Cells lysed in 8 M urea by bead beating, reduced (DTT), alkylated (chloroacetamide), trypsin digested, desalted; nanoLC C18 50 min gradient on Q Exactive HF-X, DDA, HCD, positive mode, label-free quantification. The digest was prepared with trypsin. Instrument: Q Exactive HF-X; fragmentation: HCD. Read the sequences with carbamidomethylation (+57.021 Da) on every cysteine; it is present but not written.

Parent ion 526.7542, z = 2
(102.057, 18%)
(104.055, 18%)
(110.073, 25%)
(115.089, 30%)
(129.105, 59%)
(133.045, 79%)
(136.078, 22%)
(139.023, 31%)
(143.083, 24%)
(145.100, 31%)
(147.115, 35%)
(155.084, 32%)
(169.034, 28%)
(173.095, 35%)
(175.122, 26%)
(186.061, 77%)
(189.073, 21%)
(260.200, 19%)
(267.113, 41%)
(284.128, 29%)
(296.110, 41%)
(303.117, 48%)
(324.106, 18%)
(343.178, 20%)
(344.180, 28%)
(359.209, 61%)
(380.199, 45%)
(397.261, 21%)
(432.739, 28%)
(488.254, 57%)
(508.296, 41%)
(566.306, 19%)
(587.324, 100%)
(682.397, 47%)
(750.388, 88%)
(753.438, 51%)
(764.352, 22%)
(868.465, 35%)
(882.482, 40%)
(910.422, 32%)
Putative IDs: {"AACYVEPSR": "confident"}
Chemical formula: C44H69N13O15S
Calculated monoisotopic mass: 1051.4757 Da
Matched intensity: 38%
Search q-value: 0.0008
Protein match: Glycine--tRNA ligase alpha subunit (glyQ, A0A1D2K7X4)
Residues: 49-57
Species: Brochothrix thermosphacta
Measured neutral mass: 1051.494 Da
Assigned peaks:
| m/z | ion |
|---|---|
| 587.324 | y5 |
| 750.388 | y6 |
| 133.045 | Imm-C(cam) |
| 359.209 | y3 |
| 488.254 | y4 |
| 303.117 | b3 |
| 910.422 | y7 |
| 115.089 | a2 |
| 175.122 | y1 |
| 143.083 | b2 |
| 136.078 | Imm-Y |
| 102.057 | Imm-E |